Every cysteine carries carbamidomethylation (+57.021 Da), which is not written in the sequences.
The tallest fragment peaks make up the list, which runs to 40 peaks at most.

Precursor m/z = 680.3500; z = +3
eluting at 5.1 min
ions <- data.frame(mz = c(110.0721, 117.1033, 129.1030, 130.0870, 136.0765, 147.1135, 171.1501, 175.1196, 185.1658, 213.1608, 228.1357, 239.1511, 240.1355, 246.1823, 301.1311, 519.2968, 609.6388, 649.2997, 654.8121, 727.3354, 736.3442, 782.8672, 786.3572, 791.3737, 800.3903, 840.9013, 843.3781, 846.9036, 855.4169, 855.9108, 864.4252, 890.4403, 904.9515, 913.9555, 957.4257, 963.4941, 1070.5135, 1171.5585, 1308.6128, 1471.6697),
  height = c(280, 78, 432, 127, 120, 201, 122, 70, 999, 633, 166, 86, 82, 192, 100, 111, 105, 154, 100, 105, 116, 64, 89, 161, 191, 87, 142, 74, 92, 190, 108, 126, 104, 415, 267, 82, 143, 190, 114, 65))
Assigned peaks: Imm-H (110.0721); y1-H2O (129.1030); y1-NH3 (130.0870); Imm-Y (136.0765); y1 (147.1135); a2 (185.1658); b2 (213.1608); int. VQ (228.1357); y2 (246.1823); int. YH (301.1311); int. VQKY (519.2968); y15+++ (609.6388); y5 (649.2997); y11++ (654.8121); y12-H2O++ (727.3354); y12++ (736.3442); y6 (786.3572); y13++ (800.3903); y7 (843.3781); y14-H2O++ (855.4169); y14-NH3++ (855.9108); y14++ (864.4252); y15-H2O++ (904.9515); y15++ (913.9555); y8 (957.4257); y16++ (963.4941); y9 (1070.5135); y10 (1171.5585); y11 (1308.6128); y12 (1471.6697)
Peptide: IVVQKYHTINGHNCEVK
Match confidence: probable
Elemental formula: C89H143N27O26S
Calculated mass: 2038.0418 Da
Observed mass: 2038.028 Da
Order not shown by the fragments: N13-E15

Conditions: The sample comes from Homo sapiens. Sample conditions: material: peripheral blood mononuclear cells; treatment: inflammatory stimulation plus dexamethasone; extract: nuclear proteins; method: Q Exactive LC-MS/MS. Digested with trypsin. For these spectra the fragmentation method was HCD.